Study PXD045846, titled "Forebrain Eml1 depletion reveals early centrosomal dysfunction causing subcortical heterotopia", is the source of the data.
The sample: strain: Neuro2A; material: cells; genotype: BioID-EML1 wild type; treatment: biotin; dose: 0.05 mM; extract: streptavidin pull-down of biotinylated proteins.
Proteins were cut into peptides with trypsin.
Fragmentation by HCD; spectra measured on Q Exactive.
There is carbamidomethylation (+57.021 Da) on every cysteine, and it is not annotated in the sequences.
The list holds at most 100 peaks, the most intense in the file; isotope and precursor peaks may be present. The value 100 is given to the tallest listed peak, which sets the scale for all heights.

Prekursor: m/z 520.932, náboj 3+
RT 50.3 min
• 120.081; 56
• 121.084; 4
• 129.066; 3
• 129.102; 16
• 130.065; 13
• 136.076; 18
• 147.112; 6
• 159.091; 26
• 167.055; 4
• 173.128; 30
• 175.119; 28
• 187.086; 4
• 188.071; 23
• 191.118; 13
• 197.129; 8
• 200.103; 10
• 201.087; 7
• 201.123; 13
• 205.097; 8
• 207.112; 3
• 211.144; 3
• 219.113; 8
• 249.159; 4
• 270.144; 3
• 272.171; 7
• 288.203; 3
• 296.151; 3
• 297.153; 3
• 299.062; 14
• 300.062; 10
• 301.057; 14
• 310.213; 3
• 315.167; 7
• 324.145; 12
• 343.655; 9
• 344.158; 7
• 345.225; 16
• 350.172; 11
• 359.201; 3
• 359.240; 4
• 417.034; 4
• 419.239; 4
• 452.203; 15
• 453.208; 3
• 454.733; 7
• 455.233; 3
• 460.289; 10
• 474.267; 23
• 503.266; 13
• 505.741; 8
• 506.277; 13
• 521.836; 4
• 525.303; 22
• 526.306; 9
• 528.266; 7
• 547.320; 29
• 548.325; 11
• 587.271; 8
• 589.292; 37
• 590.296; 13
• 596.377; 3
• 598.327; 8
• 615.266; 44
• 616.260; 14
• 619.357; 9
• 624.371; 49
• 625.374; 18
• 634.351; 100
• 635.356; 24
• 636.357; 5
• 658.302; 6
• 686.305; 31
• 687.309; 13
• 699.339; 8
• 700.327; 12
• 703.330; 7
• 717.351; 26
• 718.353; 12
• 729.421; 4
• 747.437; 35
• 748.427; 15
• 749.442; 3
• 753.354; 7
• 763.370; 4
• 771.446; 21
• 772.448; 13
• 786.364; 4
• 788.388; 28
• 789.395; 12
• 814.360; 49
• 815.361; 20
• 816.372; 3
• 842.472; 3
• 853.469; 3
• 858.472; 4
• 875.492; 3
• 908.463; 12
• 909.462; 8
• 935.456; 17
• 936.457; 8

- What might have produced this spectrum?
  HWGAYAQISSTAIR (fairly high)

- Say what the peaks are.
  136.076 (immonium Y), 159.091 (immonium W), 175.119 (y1), 288.203 (y2), 296.151 (a2), 324.145 (b2), 343.655 (b6 2+), 344.158 (b6 2+ M+1), 359.240 (y3), 452.203 (b4), 453.208 (b4 M+1), 460.289 (y4), 547.320 (y5), 548.325 (y5 M+1), 587.271 (a5), 615.266 (b5), 634.351 (y6), 635.356 (y6 M+1), 636.357 (y6 M+2), 686.305 (b6), 687.309 (b6 M+1), 729.421 (y7-H2O), 747.437 (y7), 786.364 (a7), 814.360 (b7), 815.361 (b7 M+1), 816.372 (b7 M+2), 858.472 (y8-NH3), 875.492 (y8)

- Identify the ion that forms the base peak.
  m/z 634.351 is identified as y6, representing the last 6 residues (SSTAIR), charge 1+.

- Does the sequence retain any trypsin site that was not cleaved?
  No missed cleavages.